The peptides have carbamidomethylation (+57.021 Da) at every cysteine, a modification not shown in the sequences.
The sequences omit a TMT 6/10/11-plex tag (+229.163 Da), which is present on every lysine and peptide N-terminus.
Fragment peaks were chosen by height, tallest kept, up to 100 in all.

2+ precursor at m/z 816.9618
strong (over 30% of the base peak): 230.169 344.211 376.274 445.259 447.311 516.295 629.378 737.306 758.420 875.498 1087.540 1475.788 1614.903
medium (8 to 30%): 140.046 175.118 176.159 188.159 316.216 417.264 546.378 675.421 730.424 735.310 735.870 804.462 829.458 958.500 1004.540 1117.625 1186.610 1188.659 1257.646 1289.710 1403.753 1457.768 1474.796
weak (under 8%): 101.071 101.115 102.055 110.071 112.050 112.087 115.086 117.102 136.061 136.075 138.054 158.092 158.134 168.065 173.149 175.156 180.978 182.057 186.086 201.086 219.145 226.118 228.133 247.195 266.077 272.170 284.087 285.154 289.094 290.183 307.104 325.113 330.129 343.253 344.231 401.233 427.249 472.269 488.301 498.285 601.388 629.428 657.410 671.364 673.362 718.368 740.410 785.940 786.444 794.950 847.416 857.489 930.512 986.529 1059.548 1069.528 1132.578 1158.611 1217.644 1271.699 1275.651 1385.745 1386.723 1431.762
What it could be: {"NTALEAEEVAK": "near certain"}
Chemical formula: C65[13C]8H123N15[15N]2O24
Monoisotopic mass: 1631.9136 Da
Precursor mass error: -2.8 ppm
Explained intensity: 67%
Cleavages seen: 10 of 10
From protein: EF-hand domain-containing protein (NEMVEDRAFT_v1g114933, A7SE58)
Organism: Nematostella vectensis
Peak assignments: 102.055 imm. E | 201.086 int. EA | 230.169 cleaved tag | 316.216 a1 | 330.129 int. EAE | 344.211 b1 | 376.274 y1 | 417.264 a2 | 427.249 b2-H2O | 445.259 b2 | 447.311 y2 | 488.301 a3 | 498.285 b3-H2O | 516.295 b3 | 546.378 y3 | 601.388 a4 | 629.378 b4 | 657.410 y4-H2O | 675.421 y4 | 730.424 a5 | 740.410 b5-H2O | 758.420 b5 | 804.462 y5 | 829.458 b6 | 857.489 y6-H2O | 875.498 y6 | 958.500 b7 | 986.529 y7-H2O | 1004.540 y7 | 1059.548 a8 | 1069.528 b8-H2O | 1087.540 b8 | 1117.625 y8 | 1158.611 a9 | 1186.610 b9 | 1188.659 y9 | 1257.646 b10 | 1271.699 y10-H2O | 1289.710 y10

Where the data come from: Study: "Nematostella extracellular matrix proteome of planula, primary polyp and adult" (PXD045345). The sample material stems from Nematostella vectensis. Experimental condition: material: decellularized mesoglea (extracellular matrix). The digestion used trypsin. Acquired on Q Exactive.